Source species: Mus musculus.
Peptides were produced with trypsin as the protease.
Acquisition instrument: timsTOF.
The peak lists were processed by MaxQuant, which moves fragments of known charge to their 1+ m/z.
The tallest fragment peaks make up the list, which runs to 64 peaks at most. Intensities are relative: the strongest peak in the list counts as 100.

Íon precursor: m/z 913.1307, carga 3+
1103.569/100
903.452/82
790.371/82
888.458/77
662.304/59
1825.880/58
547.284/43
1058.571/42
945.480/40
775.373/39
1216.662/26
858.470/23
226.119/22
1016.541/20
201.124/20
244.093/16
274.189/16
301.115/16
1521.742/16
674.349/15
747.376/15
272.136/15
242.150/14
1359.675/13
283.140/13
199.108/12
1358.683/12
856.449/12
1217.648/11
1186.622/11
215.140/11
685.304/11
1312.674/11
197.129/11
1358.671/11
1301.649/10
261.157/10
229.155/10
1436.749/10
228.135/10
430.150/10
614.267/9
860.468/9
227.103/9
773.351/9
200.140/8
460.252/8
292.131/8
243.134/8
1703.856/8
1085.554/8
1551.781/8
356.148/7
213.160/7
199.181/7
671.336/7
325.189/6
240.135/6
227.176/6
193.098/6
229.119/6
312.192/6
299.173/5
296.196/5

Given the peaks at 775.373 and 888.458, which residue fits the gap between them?
Spacing 113.085 -> leucine or isoleucine (L/I), residue mass 113.084.

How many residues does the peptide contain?
A total of 24 residues.

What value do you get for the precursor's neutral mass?
Evaluating 3 × (m/z − 1.00728) gives 2736.370 Da.

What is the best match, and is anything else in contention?
RN[+0.9840]DFQLIGIQDGYLSLLQDSGEVR
Probability: 85%
Alternative assignments: RNDFQ[+0.9840]LIGIQDGYLSLLQDSGEVR (confidence 10%)

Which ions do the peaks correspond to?
1103.569 -> y10, 903.452 -> y8, 790.371 -> y7, 888.458 -> b7, 662.304 -> y6, 547.284 -> y5, 1058.571 -> b9, 945.480 -> b8, 775.373 -> b6, 1216.662 -> y11, 1016.541 -> y9, 201.124 -> int LS, 244.093 -> int QD, 274.189 -> y2, 301.115 -> int QDG, 1521.742 -> b13, 747.376 -> a6, 272.136 -> b2, 242.150 -> int QL, 1359.675 -> b12 iso1, 1186.622 -> b10, 1358.671 -> b12, 1301.649 -> b11, 1436.749 -> y13, 860.468 -> a7, 773.351 -> y7-NH3, 460.252 -> y4, 1703.856 -> b15-H2O, 1085.554 -> y10-H2O, 1551.781 -> y14, 199.181 -> int LI-CO, 227.176 -> int LI, 229.119 -> int EV, 299.173 -> int GIQ

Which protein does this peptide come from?
Eukaryotic translation initiation factor 5A-1 (Eif5a, P63242), residues 86 to 109.

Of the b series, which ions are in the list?
b2, b6, b7, b8, b9, b10, b11, b12 and b13.